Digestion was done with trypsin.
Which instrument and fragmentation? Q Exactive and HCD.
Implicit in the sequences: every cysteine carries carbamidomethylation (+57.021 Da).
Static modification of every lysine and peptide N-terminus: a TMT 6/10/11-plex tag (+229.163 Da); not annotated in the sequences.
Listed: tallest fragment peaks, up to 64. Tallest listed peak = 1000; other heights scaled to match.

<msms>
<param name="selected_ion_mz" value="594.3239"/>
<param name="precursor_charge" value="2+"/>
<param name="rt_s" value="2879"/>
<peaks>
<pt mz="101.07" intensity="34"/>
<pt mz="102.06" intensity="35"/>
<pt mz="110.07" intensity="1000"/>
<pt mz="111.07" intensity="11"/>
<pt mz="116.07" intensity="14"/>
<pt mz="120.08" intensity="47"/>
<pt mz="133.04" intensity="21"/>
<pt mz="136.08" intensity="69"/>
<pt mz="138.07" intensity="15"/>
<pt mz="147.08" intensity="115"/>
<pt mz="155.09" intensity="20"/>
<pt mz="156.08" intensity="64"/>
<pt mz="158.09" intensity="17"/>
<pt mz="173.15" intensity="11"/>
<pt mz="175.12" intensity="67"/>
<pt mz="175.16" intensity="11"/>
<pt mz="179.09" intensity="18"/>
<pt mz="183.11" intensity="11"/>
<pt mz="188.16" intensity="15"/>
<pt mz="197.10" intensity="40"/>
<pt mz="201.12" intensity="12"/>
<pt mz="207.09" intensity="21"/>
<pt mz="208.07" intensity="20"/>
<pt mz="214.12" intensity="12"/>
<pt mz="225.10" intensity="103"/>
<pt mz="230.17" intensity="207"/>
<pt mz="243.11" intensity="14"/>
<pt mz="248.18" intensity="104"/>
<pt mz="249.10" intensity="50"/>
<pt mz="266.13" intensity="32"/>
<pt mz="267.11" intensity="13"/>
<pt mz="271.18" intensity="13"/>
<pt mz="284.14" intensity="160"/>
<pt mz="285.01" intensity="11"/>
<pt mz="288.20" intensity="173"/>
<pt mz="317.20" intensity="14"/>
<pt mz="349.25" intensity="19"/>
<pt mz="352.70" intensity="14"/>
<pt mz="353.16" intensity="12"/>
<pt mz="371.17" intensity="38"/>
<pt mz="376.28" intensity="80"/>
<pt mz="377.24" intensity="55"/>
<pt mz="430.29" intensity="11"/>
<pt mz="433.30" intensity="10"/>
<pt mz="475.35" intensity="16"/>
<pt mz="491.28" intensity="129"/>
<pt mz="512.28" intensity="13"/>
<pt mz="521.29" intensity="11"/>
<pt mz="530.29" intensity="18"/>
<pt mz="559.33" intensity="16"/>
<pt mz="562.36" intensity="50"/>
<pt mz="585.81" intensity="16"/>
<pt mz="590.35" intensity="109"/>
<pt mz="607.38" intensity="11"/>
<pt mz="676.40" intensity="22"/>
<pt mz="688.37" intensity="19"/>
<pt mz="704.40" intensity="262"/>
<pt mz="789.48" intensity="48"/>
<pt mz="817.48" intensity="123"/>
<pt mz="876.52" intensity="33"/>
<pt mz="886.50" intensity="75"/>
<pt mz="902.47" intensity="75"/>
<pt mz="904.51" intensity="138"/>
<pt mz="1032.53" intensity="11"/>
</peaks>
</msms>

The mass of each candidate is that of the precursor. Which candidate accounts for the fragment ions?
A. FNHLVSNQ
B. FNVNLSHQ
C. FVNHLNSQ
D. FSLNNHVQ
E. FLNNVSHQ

The answer is B. Ion types: b and y; matched: 4 for A, 10 for B, 4 for C, 3 for D and 7 for E.

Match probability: 99%
Identified fragments: [(147.08, "y1"), (284.14, "y2"), (371.17, "y3"), (377.24, "b1"), (491.28, "b2"), (590.35, "b3"), (704.40, "b4"), (817.48, "b5"), (904.51, "b6"), (521.29, "b7 2+"), (266.13, "y2-H2O"), (267.11, "y2-NH3"), (353.16, "y3-H2O"), (886.50, "b6-H2O"), (512.28, "b7-H2O 2+"), (349.25, "a1"), (562.36, "a3"), (676.40, "a4"), (789.48, "a5"), (876.52, "a6"), (585.81, "precursor-NH3 2+"), (183.11, "int(LS-H2O)"), (197.10, "int(SH-CO)"), (201.12, "int(LS)"), (207.09, "int(SH-H2O)"), (214.12, "int(NV)"), (225.10, "int(SH)"), (101.07, "imm. Q"), (110.07, "imm. H"), (120.08, "imm. F"), (230.17, "tag ion")]